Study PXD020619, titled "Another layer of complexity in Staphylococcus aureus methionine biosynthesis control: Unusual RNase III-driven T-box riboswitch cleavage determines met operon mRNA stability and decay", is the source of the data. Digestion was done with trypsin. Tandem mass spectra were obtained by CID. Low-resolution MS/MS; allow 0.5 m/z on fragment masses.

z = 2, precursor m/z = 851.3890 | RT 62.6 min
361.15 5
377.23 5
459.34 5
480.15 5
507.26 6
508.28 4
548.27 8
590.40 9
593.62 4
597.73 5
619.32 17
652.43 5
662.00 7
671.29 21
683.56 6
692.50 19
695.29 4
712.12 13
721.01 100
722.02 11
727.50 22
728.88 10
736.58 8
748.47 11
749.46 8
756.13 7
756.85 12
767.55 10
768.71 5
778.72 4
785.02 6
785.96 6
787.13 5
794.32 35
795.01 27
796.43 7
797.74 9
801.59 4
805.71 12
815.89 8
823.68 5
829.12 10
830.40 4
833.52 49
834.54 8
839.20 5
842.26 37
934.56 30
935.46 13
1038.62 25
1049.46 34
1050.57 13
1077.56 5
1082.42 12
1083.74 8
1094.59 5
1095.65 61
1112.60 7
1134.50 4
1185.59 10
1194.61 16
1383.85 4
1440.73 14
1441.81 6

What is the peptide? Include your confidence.
MNDFVGPVDHGAYNR[+10.0083], 0.99

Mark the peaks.
1095.65 is y10, 1038.62 is y9, 727.50 is y6, 671.29 is y12^2+, 1194.61 is y11, 728.88 is y13^2+, 590.40 is y5 or b5-NH3, 1112.60 is b10, 1077.56 is y10-H2O, 361.15 is b3, 1094.59 is b10-H2O, 480.15 is a4

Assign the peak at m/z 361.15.
For m/z 361.15, the assignment is b3: the first 3 residues (MND), charge 1+.

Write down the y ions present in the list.
y6, y9, y10, y11, y12 and y13.